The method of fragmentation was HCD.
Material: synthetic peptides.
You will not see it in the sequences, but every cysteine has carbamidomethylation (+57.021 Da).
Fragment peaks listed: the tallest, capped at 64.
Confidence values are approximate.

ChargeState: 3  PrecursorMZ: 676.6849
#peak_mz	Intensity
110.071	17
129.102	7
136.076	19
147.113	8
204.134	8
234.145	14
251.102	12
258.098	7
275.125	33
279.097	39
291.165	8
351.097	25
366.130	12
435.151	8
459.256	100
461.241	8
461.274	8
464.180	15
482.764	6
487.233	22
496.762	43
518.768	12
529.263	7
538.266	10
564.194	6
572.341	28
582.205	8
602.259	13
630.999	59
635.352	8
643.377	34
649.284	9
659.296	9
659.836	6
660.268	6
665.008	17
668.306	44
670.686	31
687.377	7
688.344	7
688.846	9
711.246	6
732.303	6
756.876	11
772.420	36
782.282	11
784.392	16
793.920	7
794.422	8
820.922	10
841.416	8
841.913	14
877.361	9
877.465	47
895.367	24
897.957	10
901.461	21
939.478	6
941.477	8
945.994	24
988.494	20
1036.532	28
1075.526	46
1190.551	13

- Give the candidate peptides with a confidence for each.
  {"HHLKHGPNAPSLYDNLSK": "99%"}

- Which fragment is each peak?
  110.071 H immonium; 129.102 y1-H2O; 136.076 Y immonium; 147.113 y1; 234.145 y2; 275.125 b2; 461.241 b8^2+; 461.274 y4; 496.762 b9^2+; 518.768 y9^2+; 630.999 y17^3+; 635.352 b5-H2O; 659.836 y12^2+; 670.686 p-H2O^3+; 688.344 y13^2+; 688.846 y13^2+ iso1; 756.876 y14^2+; 784.392 b14^2+; 820.922 y15^2+; 841.416 b15^2+; 841.913 b15^2+ iso1; 877.465 y16^2+; 897.957 b16^2+; 939.478 y8; 941.477 b17^2+; 945.994 y17^2+; 1036.532 y9